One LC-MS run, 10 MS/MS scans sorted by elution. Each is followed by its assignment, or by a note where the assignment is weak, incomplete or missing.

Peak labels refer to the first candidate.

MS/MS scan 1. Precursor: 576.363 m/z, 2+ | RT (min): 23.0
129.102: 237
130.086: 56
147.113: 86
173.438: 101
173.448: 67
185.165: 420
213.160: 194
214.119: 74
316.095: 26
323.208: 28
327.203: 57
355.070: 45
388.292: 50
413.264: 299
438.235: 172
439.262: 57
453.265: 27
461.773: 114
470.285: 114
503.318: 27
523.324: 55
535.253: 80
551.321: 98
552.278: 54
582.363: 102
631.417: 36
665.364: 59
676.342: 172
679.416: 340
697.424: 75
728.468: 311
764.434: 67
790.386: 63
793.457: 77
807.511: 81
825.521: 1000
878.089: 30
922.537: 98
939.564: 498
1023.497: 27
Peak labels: 129.102 is y1-H2O; 130.086 is y1-NH3; 147.113 is y1; 185.165 is a2; 213.160 is b2; 214.119 is internal VN; 323.208 is internal PPK; 327.203 is b3; 388.292 is y3; 413.264 is y7²⁺; 438.235 is internal PPKD; 439.262 is b8²⁺; 461.773 is y8-NH3²⁺; 470.285 is y8²⁺; 503.318 is y4; 551.321 is internal PPKDL; 582.363 is internal PKDLK; 631.417 is y5; 679.416 is internal PPKDLK; 728.468 is y6; 764.434 is b7; 807.511 is y7-H2O; 825.521 is y7; 922.537 is y8-NH3; 939.564 is y8
Top hit: IVNPPKDLKK [99%]
PTMs: none; Molecular formula: C53H94N14O14; Backbone bonds with an ion: 8 of 9; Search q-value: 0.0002; Source protein: Cytokine-like nuclear factor N-PAC (GLYR1, Q49A26); Residues: 26-35; Precursor neutral mass: 1150.711 Da

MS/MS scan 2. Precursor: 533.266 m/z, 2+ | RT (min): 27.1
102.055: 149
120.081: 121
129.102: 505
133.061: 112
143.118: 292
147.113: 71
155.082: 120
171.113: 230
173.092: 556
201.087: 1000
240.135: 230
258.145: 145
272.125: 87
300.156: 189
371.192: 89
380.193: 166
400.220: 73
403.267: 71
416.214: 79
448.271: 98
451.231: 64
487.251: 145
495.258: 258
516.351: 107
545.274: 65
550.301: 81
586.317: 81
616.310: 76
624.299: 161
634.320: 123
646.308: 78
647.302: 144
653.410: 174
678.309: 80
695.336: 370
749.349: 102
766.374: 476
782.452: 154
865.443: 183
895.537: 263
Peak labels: 102.055 is imm E; 120.081 is imm F; 133.061 is y1; 143.118 is internal VA-CO; 171.113 is internal VA; 173.092 is a2; 201.087 is b2; 240.135 is internal EK-H2O; 258.145 is internal EK; 272.125 is internal AAE; 300.156 is b3; 371.192 is b4; 400.220 is internal AAEK; 416.214 is internal AEKS; 495.258 is y4; 624.299 is y5; 678.309 is y6-NH3; 695.336 is y6; 749.349 is y7-NH3; 766.374 is y7; 865.443 is y8
Top hit: AEVAAEKSFN [99%]
PTMs: none; Molecular formula: C46H72N12O17; Backbone bonds with an ion: 6 of 9; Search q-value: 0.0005; Source protein: Pre-mRNA-splicing factor RBM22 (RBM22, Q9NW64); Residues: 280-289; Precursor neutral mass: 1064.517 Da

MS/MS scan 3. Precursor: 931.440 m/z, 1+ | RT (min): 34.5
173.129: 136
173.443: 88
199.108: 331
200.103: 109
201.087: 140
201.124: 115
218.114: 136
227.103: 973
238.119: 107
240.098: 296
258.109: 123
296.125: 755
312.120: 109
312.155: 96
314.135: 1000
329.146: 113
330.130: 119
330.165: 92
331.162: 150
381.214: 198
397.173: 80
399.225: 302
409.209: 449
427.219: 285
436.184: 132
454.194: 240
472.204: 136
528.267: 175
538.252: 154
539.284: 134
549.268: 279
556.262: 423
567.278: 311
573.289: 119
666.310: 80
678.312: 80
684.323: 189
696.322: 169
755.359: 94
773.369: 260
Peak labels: 200.103 is y2-H2O; 218.114 is y2; 329.146 is y3-H2O; 454.194 is b5-H2O; 472.204 is b5; 567.278 is b6-H2O; 696.322 is b7-H2O; 755.359 is y7-H2O; 773.369 is y7
Top hit: GTPESIEQA [90%]
PTMs: none; Molecular formula: C38H62N10O17; Backbone bonds with an ion: 3 of 8; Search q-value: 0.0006; Source protein: Far upstream element-binding protein 3 (FUBP3, Q96I24); Residues: 129-137; Precursor neutral mass: 930.433 Da

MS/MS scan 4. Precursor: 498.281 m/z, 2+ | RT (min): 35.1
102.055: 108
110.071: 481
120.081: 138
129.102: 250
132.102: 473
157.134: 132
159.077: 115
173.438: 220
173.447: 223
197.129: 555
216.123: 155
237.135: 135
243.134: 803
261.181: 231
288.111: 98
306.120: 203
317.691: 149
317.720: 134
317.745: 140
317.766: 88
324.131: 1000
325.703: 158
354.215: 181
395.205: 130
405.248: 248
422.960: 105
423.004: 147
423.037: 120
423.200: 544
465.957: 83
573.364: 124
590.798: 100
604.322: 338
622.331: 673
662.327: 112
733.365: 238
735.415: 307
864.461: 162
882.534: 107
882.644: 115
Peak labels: 102.055 is imm E; 110.071 is imm H; 132.102 is y1; 159.077 is a2; 237.135 is internal HV; 243.134 is y2-H2O; 306.120 is b3-H2O; 324.131 is b3; 395.205 is a4; 405.248 is y7²⁺; 423.200 is b4; 573.364 is y5; 604.322 is b6-H2O; 622.331 is b6; 735.415 is b7; 864.461 is b8
Top hit: GEHVKAIEI [99%]
PTMs: none; Molecular formula: C44H74N12O14; Backbone bonds with an ion: 6 of 8; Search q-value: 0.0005; Source protein: Intraflagellar transport protein 122 homolog (IFT122, Q9HBG6); Residues: 775-783; Precursor neutral mass: 994.547 Da

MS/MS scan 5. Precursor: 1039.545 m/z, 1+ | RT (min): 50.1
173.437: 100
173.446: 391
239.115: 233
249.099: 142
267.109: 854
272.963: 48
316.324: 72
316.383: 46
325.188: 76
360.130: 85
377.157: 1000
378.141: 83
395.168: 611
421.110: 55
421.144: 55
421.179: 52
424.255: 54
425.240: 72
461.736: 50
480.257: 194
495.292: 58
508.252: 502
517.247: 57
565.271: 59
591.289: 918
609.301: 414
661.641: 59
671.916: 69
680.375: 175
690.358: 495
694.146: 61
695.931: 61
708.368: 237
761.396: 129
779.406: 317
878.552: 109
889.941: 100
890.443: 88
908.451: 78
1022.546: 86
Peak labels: 239.115 is a2; 267.109 is b2; 395.168 is b3; 480.257 is a4; 508.252 is b4; 591.289 is b5-H2O; 609.301 is b5; 680.375 is a6; 690.358 is b6-H2O; 708.368 is b6; 761.396 is b7-H2O; 779.406 is b7; 890.443 is b8-H2O; 908.451 is b8
Top hit: HEQLTVAEI [99%]
PTMs: none; Molecular formula: C45H74N12O16; Backbone bonds with an ion: 7 of 8; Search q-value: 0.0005; Source protein: Tubulin alpha-1C chain (TUBA1C, Q9BQE3); Residues: 283-291; Precursor neutral mass: 1038.538 Da

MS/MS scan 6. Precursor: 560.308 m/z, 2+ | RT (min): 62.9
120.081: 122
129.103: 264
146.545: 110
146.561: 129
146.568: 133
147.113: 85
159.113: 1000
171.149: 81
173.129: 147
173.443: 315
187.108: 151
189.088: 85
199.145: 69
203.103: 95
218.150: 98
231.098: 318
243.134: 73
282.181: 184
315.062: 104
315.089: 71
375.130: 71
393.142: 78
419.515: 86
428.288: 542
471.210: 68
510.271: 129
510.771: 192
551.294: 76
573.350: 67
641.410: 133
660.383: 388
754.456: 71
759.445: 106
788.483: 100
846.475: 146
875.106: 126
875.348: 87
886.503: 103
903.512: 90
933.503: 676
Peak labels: nothing assigned
Top hit: no reliable match
Precursor neutral mass: 1118.601 Da

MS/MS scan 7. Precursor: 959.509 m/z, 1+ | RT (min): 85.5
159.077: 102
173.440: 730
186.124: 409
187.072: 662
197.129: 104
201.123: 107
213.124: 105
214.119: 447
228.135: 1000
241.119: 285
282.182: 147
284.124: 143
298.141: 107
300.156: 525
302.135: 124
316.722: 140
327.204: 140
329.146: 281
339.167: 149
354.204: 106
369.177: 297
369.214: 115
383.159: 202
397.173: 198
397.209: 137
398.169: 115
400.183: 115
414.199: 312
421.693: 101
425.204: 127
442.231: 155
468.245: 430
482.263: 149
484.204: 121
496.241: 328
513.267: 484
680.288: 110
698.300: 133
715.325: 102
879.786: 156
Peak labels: 159.077 is a2; 187.072 is b2; 284.124 is internal VDS-H2O; 300.156 is b3; 302.135 is internal VDS; 327.204 is internal LNV; 329.146 is internal NVD; 397.173 is b4-NH3; 414.199 is b4; 442.231 is internal LNVD; 496.241 is b5-NH3; 513.267 is b5; 698.300 is b7-NH3; 715.325 is b7
Top hit: GELNVDSLI [90%]
PTMs: none; Molecular formula: C41H70N10O16; Backbone bonds with an ion: 5 of 8; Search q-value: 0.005; Source protein: Serine/threonine-protein phosphatase PP1-beta catalytic subunit (PPP1CB, P62140); Residues: 4-12; Precursor neutral mass: 958.502 Da

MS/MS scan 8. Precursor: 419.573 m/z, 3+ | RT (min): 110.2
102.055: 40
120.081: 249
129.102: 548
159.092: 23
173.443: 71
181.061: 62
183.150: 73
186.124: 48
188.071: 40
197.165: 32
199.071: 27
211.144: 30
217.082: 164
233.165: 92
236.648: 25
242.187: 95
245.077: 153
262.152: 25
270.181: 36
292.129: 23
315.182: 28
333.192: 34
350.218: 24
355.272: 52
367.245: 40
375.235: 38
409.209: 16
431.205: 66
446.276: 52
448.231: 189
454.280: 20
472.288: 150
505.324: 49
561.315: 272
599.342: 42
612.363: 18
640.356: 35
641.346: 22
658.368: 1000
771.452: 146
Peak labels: 102.055 is imm E; 159.092 is imm W; 183.150 is internal IP-CO; 211.144 is internal IP; 217.082 is a2; 242.187 is internal LK; 245.077 is b2; 292.129 is y2; 355.272 is internal LKI; 367.245 is internal PIR; 431.205 is y3-NH3; 448.231 is y3; 454.280 is internal PIRS; 561.315 is y4; 599.342 is b5; 640.356 is y5-H2O; 641.346 is y5-NH3; 658.368 is y5; 771.452 is y6
Top hit: DELKIPIRSW [99%]
PTMs: none; Molecular formula: C58H93N15O16; Backbone bonds with an ion: 6 of 9; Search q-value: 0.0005; Source protein: Protein transport protein Sec23B (SEC23B, Q15437); Residues: 306-315; Precursor neutral mass: 1255.697 Da

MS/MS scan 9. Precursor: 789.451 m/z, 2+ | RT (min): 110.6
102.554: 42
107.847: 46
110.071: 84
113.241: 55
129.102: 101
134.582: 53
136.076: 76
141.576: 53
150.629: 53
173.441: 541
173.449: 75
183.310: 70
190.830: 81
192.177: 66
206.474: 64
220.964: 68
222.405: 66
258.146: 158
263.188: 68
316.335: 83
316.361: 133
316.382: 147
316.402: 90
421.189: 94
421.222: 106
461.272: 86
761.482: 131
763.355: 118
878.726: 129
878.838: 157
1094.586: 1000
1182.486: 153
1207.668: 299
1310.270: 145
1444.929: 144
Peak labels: nothing assigned
Top hit: none found
Precursor neutral mass: 1576.887 Da

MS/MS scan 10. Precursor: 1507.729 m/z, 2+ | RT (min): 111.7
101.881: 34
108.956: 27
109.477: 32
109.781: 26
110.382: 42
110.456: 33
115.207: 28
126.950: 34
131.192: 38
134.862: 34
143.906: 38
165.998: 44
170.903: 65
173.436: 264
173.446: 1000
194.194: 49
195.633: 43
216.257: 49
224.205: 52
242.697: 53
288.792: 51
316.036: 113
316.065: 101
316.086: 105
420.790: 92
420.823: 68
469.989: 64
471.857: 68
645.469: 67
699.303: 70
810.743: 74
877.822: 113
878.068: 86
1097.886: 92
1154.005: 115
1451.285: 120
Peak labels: nothing assigned
Top hit: unassigned
Precursor neutral mass: 3013.443 Da

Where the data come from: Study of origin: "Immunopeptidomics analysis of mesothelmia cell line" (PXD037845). The sample comes from Homo sapiens. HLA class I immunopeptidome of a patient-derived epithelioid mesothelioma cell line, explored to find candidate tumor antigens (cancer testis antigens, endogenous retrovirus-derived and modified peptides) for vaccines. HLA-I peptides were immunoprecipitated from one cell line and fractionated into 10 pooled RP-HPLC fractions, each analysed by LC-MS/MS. Protease treatment was omitted before the peptides were measured. Instrument | Orbitrap Fusion.